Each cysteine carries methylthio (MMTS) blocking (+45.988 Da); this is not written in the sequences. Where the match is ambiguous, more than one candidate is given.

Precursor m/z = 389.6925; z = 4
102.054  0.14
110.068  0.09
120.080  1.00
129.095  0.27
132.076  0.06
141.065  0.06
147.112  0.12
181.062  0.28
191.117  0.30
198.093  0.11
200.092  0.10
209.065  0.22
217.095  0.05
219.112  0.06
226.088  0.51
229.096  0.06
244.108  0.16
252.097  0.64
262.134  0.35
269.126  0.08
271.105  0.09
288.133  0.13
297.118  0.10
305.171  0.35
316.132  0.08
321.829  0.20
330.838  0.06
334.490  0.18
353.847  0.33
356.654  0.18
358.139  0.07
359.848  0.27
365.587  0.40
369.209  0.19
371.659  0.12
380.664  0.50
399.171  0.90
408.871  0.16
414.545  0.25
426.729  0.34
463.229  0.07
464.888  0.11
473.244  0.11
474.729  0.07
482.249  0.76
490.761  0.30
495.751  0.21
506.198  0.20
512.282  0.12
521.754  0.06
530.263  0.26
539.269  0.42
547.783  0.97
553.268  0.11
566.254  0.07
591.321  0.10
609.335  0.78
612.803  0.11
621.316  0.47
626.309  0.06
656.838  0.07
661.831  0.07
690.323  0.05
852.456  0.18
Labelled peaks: 147.112 y1 +K | 512.282 y4 +IHD | 609.335 y5 +P | 305.171 y5^2 | 852.456 y7 +DK | 426.729 y7^2 | 490.761 y8^2 +Q | 547.783 y9^2 +N | 621.316 y10^2 +F | 414.545 y10^3 | 656.838 y11^2 +A | 591.321 y5-H2O | 482.249 y8-NH3^2 | 539.269 y9-NH3^2 | 612.803 y10-NH3^2 | 297.118 b3-H2O | 102.054 a1 | 191.117 int(AF-CO) | 219.112 int(AF) | 463.229 int(PIHD) | 120.080 imm F
Top hit: ENAFNQDKPIHDK
Conf.: 99%
Next best: -
Modifications: none | Chemical formula: C67H102N20O23 | Calculated mass: 1554.7427 Da | Share of listed intensity explained: 46% | Bond coverage: 8 of 12 | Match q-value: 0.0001 | Residues the ladder does not order: E1-N2, D7-K8, I10-D12

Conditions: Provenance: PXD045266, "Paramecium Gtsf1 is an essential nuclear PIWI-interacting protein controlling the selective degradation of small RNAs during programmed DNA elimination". Species: Paramecium triaurelia. The enzyme used for digestion was trypsin. Recorded on LTQ Orbitrap Elite.